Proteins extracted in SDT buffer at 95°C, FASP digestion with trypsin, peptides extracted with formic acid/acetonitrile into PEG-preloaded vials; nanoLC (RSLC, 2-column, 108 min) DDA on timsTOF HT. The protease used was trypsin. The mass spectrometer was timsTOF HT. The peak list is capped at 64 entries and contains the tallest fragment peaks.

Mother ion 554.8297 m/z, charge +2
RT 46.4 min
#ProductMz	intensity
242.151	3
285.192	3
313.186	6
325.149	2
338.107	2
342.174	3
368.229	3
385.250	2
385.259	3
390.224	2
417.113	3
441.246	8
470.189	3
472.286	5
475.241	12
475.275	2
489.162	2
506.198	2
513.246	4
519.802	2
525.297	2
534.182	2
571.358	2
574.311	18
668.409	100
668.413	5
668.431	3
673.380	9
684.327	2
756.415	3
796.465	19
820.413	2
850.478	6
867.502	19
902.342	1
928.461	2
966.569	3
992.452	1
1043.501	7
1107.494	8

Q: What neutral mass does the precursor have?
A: 1107.645 Da = 2 × (m/z − 1.00728).

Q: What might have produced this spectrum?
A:
* AAVAQPVSPLR (confidence 0.99)

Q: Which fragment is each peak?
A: 242.15 -> b3, 285.19 -> a4, 313.19 -> b4, 368.23 -> y3-NH3, 385.26 -> y3, 390.22 -> y7-NH3^2, 441.25 -> b5, 472.29 -> y4, 475.28 -> y9-NH3^2, 571.36 -> y5, 668.41 -> y6, 796.47 -> y7, 850.48 -> y8-NH3, 867.50 -> y8, 966.57 -> y9

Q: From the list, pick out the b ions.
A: b3, b4 and b5.

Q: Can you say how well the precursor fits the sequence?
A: Calc. m/z 554.8273, error +4.3 ppm.

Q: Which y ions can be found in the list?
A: y3, y4, y5, y6, y7, y8 and y9.

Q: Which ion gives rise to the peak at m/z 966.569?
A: What appears at m/z 966.569 is y9, namely the last 9 residues (VAQPVSPLR), charge 1+.